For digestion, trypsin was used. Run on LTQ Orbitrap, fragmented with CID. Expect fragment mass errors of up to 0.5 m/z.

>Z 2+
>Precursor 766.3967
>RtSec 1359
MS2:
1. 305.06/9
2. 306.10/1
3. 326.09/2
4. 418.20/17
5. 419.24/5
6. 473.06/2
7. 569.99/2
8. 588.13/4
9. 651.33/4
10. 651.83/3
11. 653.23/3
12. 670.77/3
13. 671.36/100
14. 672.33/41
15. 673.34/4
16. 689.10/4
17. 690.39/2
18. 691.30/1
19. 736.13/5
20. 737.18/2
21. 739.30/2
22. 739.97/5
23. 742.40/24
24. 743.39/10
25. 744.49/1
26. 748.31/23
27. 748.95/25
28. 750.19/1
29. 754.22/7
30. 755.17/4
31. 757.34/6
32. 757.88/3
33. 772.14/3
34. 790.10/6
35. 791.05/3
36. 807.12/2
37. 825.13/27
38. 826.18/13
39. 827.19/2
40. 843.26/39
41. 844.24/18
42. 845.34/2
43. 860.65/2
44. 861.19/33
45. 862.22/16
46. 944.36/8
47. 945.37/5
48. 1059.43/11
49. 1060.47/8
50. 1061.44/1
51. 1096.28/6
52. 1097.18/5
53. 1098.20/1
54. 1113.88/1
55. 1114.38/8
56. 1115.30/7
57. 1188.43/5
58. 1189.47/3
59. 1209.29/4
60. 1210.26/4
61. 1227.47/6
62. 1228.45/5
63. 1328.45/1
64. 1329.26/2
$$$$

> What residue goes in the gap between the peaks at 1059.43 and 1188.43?
The difference is 129.00, which corresponds to glutamate (E), residue mass 129.04.

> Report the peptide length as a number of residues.
It contains 15 residues.

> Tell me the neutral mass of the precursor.
Neutral mass: 1530.779 Da; formula: (m/z − 1.00728) × 2.

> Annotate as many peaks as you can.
{"305.06": "y3 +TGK", "418.20": "y4 +I", "671.36": "y7 +PGV", "742.40": "y8 +A", "843.26": "y9 +T", "944.36": "y10 +T", "1059.43": "y11 +D", "1188.43": "y12 +E", "651.33": "y13++ +L", "473.06": "b4", "588.13": "b5 +D", "689.10": "b6 +T", "790.10": "b7 +T", "861.19": "b8 +A", "1114.38": "b11 +PGV", "1227.47": "b12 +I", "1328.45": "b13 +T", "653.23": "y7-H2O", "326.09": "b3-H2O", "772.14": "b7-H2O", "1096.28": "b11-H2O", "757.34": "prec-H2O++", "419.24": "y4 isotope", "672.33": "y7 isotope", "743.39": "y8 isotope", "791.05": "b7 isotope", "844.24": "y9 isotope", "862.22": "b8 isotope", "945.37": "y10 isotope", "1060.47": "y11 isotope", "1115.30": "b11 isotope", "1189.47": "y12 isotope", "1228.45": "b12 isotope"}

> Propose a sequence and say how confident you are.
1. ETLEDTTAPGVITGK (confident)

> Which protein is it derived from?
NADP-specific glutamate dehydrogenase A1 (gdhA1, Q9HRM7, Halobacterium salinarum), residues 161 to 175.

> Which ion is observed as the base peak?
The signal at m/z 671.36 is annotated y7: the last 7 residues (PGVITGK), charge 1+.